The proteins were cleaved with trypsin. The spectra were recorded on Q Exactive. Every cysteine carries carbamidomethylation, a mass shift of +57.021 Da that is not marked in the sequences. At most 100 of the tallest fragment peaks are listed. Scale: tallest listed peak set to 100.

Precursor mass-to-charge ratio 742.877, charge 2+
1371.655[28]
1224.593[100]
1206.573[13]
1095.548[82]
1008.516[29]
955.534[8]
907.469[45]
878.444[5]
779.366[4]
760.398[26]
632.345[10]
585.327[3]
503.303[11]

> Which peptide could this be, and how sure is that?
#1 IFESTFQEQLSR: very high, 99%

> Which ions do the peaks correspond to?
y5+ at 632.345, y6+ at 760.398, y7+ at 907.469, y8+ at 1008.516, y9+ at 1095.548, y10+ at 1224.593, y11+ at 1371.655, b10-NH3+ at 1206.573

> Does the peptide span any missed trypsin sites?
Count: 0.

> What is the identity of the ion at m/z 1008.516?
For m/z 1008.516, the assignment is y8+: the last 8 residues (TFQEQLSR), charge 1+.